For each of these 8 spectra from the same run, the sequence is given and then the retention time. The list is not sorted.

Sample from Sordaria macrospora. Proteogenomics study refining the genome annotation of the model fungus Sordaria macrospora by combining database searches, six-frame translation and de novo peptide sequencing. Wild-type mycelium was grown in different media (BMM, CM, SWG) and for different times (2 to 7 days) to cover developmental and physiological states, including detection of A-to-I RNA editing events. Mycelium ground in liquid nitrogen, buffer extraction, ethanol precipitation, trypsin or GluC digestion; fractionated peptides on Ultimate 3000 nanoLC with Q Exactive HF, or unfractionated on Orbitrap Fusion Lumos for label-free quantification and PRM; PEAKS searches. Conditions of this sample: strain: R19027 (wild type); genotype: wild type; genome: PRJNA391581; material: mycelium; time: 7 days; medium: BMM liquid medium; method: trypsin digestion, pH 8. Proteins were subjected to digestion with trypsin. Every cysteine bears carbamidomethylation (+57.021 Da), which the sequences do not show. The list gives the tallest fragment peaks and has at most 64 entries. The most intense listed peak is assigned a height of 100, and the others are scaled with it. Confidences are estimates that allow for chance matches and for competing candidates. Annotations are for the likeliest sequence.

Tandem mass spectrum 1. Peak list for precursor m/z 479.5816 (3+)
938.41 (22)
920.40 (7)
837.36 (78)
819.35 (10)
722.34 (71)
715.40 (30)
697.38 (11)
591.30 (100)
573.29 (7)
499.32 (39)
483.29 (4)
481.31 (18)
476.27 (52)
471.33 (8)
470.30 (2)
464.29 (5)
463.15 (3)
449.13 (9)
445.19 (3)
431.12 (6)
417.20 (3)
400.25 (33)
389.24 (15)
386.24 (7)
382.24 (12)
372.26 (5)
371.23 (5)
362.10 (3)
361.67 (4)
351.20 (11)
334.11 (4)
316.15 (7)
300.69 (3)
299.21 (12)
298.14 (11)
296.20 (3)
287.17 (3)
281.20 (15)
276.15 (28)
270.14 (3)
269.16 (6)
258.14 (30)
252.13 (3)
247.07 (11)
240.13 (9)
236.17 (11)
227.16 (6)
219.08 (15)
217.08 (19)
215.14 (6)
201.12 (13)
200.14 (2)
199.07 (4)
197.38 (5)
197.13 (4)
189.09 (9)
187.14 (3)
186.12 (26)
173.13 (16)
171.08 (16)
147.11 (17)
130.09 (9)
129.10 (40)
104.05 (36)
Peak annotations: 147.11 is y1 +K; 276.15 is y2 +E; 389.24 is y3 +I; 476.27 is y4 +S; 591.30 is y5 +D; 722.34 is y6 +M; 361.67 is y6(2+); 837.36 is y7 +D; 938.41 is y8 +T; 186.12 is b2 +GK; 299.21 is b3 +I; 400.25 is b4 +T; 499.32 is b5 +V; 300.69 is b6(2+) +T; 715.40 is b7 +D; 129.10 is y1-H2O; 130.09 is y1-NH3; 258.14 is y2-H2O; 371.23 is y3-H2O; 573.29 is y5-H2O; 819.35 is y7-H2O; 920.40 is y8-H2O; 281.20 is b3-H2O; 382.24 is b4-H2O; 481.31 is b5-H2O; 697.38 is b7-H2O; 372.26 is a4; 471.33 is a5; 173.13 is int(TV-CO); 187.14 is int(IT-CO); 189.09 is int(TD-CO); 197.13 is int(IT-H2O); 199.07 is int(TD-H2O); 201.12 is int(TV); 215.14 is int(IT); 217.08 is int(TD); 219.08 is int(DM-CO); 247.07 is int(DM); 298.14 is int(VTD-H2O); 316.15 is int(VTD); 334.11 is int(MDS); 362.10 is int(DMD); 417.20 is int(TVTD); 445.19 is int(DSIE); 449.13 is int(DMDS); 463.15 is int(TDMD)
Sequence: GKITVTDMDSIEK
Probability correct: 0.99
Eluted at 30.5 min

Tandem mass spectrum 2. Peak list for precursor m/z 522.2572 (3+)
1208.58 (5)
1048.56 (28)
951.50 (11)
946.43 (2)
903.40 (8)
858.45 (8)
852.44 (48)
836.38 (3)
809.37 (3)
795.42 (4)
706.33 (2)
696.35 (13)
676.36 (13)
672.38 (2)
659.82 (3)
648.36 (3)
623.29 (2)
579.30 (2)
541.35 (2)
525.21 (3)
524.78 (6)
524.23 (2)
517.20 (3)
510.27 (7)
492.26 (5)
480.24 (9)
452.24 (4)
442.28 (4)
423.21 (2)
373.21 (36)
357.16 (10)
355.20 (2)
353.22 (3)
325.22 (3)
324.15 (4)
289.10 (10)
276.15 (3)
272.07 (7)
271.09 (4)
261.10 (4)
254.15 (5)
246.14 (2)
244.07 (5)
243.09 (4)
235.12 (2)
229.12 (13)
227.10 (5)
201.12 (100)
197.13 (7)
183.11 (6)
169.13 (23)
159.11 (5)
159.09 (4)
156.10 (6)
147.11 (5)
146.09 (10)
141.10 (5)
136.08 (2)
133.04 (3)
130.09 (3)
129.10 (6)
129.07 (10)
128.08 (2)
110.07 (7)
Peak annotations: 147.11 is y1 +K; 276.15 is y2 +E; 373.21 is y3 +P; 510.27 is y4 +H; 696.35 is y5 +W; 795.42 is y6 +V; 852.44 is y7 +G; 951.50 is y8 +V; 1048.56 is y9 +P; 524.78 is y9(2+); 1208.58 is y10 +C; 229.12 is b2 +DI; 517.20 is b4 +QC; 129.10 is y1-H2O; 130.09 is y1-NH3; 355.20 is y3-H2O; 492.26 is y4-H2O; 659.82 is y11-H2O(2+); 201.12 is a2; 169.13 is int(PV-CO); 197.13 is int(PV); 227.10 is int(PE); 235.12 is int(HP); 254.15 is int(PVG); 261.10 is int(QC-CO); 289.10 is int(QC); 324.15 is int(WH); 353.22 is int(PVGV); 423.21 is int(VWH); 480.24 is int(GVWH); 676.36 is int(PVGVWH); 110.07 is immonium H; 133.04 is immonium C(cam); 159.09 is immonium W
Sequence: DIQCPVGVWHPEK
Probability correct: 0.99
Likely also present: SVDAMVPIGR (2+), giving 442.28 is y4; 541.35 is y5; 672.38 is y6; 858.45 is y8
Eluted at 43.3 min

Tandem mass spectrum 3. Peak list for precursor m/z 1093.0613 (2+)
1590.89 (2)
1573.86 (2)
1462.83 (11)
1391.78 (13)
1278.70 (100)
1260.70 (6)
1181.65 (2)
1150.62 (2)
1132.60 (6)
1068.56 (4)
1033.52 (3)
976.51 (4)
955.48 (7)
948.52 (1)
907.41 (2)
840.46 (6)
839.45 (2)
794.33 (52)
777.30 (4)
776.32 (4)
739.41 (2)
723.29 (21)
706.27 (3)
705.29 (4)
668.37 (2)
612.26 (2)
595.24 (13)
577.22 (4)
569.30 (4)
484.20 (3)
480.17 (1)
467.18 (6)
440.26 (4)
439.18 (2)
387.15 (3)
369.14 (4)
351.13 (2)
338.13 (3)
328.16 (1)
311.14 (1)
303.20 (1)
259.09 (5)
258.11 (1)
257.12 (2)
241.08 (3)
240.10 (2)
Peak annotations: 303.20 is y3 +GVK; 440.26 is y4 +H; 569.30 is y5 +E; 668.37 is y6 +V; 739.41 is y7 +A; 840.46 is y8 +T; 955.48 is y9 +D; 1068.56 is y10 +I; 1181.65 is y11 +L; 1278.70 is y12 +P; 1391.78 is y13 +I; 1462.83 is y14 +A; 1590.89 is y15 +Q; 338.13 is b3 +[-17.0265]-QPE; 467.18 is b4 +E; 595.24 is b5 +Q; 723.29 is b6 +Q; 794.33 is b7 +A; 907.41 is b8 +I; 1260.70 is y12-H2O; 1573.86 is y15-NH3; 577.22 is b5-H2O; 705.29 is b6-H2O; 706.27 is b6-NH3; 776.32 is b7-H2O; 777.30 is b7-NH3; 439.18 is a4; 240.10 is int(EQ-H2O); 241.08 is int(EE-H2O); 257.12 is int(QQ); 258.11 is int(EQ); 259.09 is int(EE); 328.16 is int(QQA); 369.14 is int(EEQ-H2O); 387.15 is int(EEQ); 484.20 is int(PEEQ); 612.26 is int(PEEQQ)
Sequence: [-17.0265]-QPEEQQAIPLIDTAVEHGVK
Probability correct: 0.99
Eluted at 75.1 min

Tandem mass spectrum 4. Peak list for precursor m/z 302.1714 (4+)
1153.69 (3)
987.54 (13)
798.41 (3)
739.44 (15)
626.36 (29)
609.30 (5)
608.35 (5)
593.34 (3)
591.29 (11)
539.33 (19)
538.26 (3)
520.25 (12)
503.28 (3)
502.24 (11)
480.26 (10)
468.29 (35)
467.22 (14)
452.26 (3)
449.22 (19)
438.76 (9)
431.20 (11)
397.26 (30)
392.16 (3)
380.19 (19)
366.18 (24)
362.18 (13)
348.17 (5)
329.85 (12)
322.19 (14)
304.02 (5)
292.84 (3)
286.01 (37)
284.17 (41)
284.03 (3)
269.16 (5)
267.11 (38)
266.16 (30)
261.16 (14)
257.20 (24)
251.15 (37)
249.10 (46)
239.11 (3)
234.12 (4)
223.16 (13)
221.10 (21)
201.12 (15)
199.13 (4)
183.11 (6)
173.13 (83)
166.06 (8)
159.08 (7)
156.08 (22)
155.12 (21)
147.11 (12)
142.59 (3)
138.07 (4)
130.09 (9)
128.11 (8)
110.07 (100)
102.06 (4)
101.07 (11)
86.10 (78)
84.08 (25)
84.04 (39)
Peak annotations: 147.11 is y1 +K; 284.17 is y2 +H; 142.59 is y2(2+); 397.26 is y3 +L; 199.13 is y3(2+); 468.29 is y4 +A; 539.33 is y5 +A; 626.36 is y6 +S; 739.44 is y7 +I; 438.76 is y8(2+) +H; 292.84 is y8(3+); 503.28 is y9(2+) +E; 201.12 is b2 +TV; 467.22 is b4 +EH; 130.09 is y1-NH3; 266.16 is y2-H2O; 608.35 is y6-H2O; 987.54 is y9-H2O; 183.11 is b2-H2O; 449.22 is b4-H2O; 173.13 is a2; 159.08 is int(SA); 223.16 is int(HI-CO); 239.11 is int(EH-CO); 249.10 is int(EH-H2O); 251.15 is int(HI); 267.11 is int(EH); 322.19 is int(ALH); 348.17 is int(VEH-H2O); 362.18 is int(EHI-H2O); 366.18 is int(VEH); 380.19 is int(EHI); 84.04 is immonium E-H2O; 84.08 is immonium K-NH3; 86.10 is immonium L/I; 102.06 is immonium E; 110.07 is immonium H
Sequence: TVEHISAALHK
Probability correct: 0.99
Eluted at 9.9 min

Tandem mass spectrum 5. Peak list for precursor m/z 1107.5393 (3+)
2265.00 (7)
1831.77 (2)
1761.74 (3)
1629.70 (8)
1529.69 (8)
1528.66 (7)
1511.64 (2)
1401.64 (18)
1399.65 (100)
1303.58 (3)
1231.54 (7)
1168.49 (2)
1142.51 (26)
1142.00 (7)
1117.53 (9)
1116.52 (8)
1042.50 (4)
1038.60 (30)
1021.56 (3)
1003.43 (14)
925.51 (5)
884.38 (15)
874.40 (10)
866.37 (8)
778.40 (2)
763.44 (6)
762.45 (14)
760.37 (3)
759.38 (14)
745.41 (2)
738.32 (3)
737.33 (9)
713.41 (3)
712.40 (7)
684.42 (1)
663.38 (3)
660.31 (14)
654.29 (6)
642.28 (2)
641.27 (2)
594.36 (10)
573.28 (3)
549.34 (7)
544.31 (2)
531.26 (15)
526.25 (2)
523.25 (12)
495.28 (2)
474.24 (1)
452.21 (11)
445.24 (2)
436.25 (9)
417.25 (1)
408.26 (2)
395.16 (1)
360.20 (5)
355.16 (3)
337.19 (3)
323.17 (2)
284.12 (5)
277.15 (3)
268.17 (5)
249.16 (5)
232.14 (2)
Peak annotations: 232.14 is y2 +GR; 360.20 is y4 +GA; 474.24 is y5 +N; 531.26 is y6 +G; 660.31 is y7 +E; 759.38 is y8 +V; 874.40 is y9 +D; 1003.43 is y10 +E; 1116.52 is y11 +L; 1231.54 is y12 +D; 1399.65 is y14 +PA; 1528.66 is y15 +E; 1629.70 is y16 +T; 1142.00 is y22(2+); 277.15 is b2 +YL; 445.24 is b4 +PA; 712.40 is b7 +PAV; 1038.60 is b10 +LNV; 1511.64 is y15-NH3; 2265.00 is y22-H2O; 1021.56 is b10-NH3; 249.16 is a2; 417.25 is a4; 268.17 is int(PAV); 284.12 is int(PAD); 323.17 is int(PPQ); 337.19 is int(PAPA); 355.16 is int(PQE); 436.25 is int(PAPAV); 452.21 is int(PPQE); 523.25 is int(PPQEA); 526.25 is int(PADLE); 549.34 is int(PAPAVL); 594.36 is int(PAVLNV); 654.29 is int(PPQEAM); 1117.53 is y11 13C
Sequence: YLPAPAVLNVPPQEAMTEPADLEDVEGNGAGR
Probability correct: 0.99
Eluted at 86.2 min

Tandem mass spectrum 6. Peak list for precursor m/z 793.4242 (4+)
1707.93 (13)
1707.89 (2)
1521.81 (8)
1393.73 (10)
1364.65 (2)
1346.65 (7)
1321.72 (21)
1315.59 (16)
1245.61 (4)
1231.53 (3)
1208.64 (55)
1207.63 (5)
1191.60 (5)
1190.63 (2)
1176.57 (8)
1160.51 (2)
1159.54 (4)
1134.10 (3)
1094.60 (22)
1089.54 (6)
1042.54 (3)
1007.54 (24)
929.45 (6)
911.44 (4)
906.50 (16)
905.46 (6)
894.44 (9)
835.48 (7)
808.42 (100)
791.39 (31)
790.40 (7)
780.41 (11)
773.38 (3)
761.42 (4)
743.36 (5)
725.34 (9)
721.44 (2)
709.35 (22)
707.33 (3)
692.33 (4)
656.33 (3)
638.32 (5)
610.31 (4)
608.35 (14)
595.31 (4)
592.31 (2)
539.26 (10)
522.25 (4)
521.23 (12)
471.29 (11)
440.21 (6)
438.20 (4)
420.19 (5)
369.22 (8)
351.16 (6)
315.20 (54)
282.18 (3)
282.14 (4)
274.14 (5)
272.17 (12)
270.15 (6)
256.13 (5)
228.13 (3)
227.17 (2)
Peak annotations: 315.20 is y3 +PAK; 471.29 is y5 +GV; 608.35 is y6 +H; 721.44 is y7 +I; 835.48 is y8 +N; 906.50 is y9 +A; 1007.54 is y10 +T; 1094.60 is y11 +S; 1208.64 is y12 +N; 1321.72 is y13 +I; 1521.81 is y15 +SI; 761.42 is y15(2+); 1707.93 is y17 +SV; 270.15 is b3 +APT; 595.31 is b6 +PDL; 709.35 is b7 +N; 808.42 is b8 +V; 905.46 is b9 +P; 1089.54 is b11 +PS; 1176.57 is b12 +S; 1364.65 is b14 +ST; 1190.63 is y12-H2O; 1191.60 is y12-NH3; 1393.73 is y28-H2O(2+); 692.33 is b7-NH3; 790.40 is b8-H2O; 791.39 is b8-NH3; 1245.61 is b13-H2O; 1346.65 is b14-H2O; 227.17 is int(II); 228.13 is int(LN); 256.13 is int(SVS-H2O); 274.14 is int(SVS); 282.14 is int(PPS); 440.21 is int(PDLN); 638.32 is int(PTPDLN)
Sequence: APTPDLNVPPSSSTVSVSIINSTANIHGVPAK
Probability correct: 0.99
Eluted at 69.6 min

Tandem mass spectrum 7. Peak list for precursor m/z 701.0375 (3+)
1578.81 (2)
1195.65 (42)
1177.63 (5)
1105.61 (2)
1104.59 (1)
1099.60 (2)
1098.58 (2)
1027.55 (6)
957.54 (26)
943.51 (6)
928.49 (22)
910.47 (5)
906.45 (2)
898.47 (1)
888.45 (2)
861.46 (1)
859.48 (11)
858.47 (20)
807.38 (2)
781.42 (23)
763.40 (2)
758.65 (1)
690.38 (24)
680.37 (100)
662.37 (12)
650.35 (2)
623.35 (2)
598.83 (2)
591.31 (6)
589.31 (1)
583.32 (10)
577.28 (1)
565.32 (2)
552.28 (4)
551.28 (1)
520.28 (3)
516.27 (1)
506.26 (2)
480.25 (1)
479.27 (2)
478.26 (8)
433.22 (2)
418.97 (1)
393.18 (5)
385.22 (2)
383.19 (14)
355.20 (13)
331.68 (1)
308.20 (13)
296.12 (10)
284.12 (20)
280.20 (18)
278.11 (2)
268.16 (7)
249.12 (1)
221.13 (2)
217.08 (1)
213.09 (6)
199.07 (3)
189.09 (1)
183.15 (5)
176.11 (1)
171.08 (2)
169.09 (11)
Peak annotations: 385.22 is y3 +HTK; 583.32 is y5 +PT; 680.37 is y6 +P; 781.42 is y7 +T; 928.49 is y8 +F; 1027.55 is y9 +V; 1098.58 is y10 +A; 1195.65 is y11 +P; 217.08 is b2 +ES; 807.38 is b8; 906.45 is b9 +V; 565.32 is y5-H2O; 662.37 is y6-H2O; 331.68 is y6-H2O(2+); 763.40 is y7-H2O; 910.47 is y8-H2O; 1177.63 is y11-H2O; 589.31 is y11-H2O(2+); 199.07 is b2-H2O; 296.12 is b3-H2O; 393.18 is b4-H2O; 506.26 is b5-H2O; 888.45 is b9-H2O; 189.09 is a2; 213.09 is int(PD); 221.13 is int(FT-CO); 249.12 is int(FT); 268.16 is int(AVP); 284.12 is int(PDA); 308.20 is int(PPI); 383.19 is int(PDAV); 433.22 is int(PPTH); 480.25 is int(PDAVP); 520.28 is int(PPIPD); 591.31 is int(PPIPDA)
Sequence: ESPPIPDAVPAVFTPPTHTK
Probability correct: 0.99
Eluted at 64.9 min

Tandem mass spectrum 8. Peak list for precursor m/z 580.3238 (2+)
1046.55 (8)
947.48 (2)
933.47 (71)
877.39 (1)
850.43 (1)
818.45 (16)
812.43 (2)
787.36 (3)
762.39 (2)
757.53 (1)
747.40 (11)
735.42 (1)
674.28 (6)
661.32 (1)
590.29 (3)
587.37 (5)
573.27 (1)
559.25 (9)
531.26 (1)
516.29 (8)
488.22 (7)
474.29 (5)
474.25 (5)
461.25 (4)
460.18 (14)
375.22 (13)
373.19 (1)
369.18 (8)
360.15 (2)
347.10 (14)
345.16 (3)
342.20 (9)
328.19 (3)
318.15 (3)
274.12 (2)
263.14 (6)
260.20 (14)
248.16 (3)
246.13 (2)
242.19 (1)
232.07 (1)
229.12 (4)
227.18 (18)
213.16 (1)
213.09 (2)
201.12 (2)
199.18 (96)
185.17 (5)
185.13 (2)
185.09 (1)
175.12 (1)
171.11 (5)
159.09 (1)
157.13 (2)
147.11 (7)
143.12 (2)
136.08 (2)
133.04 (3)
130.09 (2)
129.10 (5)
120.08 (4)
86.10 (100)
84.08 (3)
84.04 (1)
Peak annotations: 147.11 is y1 +K; 260.20 is y2 +L; 375.22 is y3 +D; 474.29 is y4 +V; 587.37 is y5 +L; 747.40 is y6 +C; 818.45 is y7 +A; 933.47 is y8 +D; 1046.55 is y9 +I; 227.18 is b2 +LI; 342.20 is b3 +D; 573.27 is b5 +AC; 129.10 is y1-H2O; 130.09 is y1-NH3; 242.19 is y2-H2O; 199.18 is a2; 185.17 is int(LV-CO); 201.12 is int(ID-CO); 213.16 is int(LV); 229.12 is int(ID); 232.07 is int(AC); 246.13 is int(CL-CO); 274.12 is int(CL); 328.19 is int(LVD); 345.16 is int(ACL); 347.10 is int(DAC); 460.18 is int(IDAC); 488.22 is int(CLVD); 84.08 is immonium K-NH3; 86.10 is immonium L/I; 133.04 is immonium C(cam)
Sequence: LIDACLVDLK
Probability correct: 0.99
Likely also present: VAVEWFEDTAESQAR (3+), giving 171.11 is b2; 175.12 is y1; 461.25 is y4; 590.29 is y5; 661.32 is y6; 877.39 is y8
Eluted at 59.7 min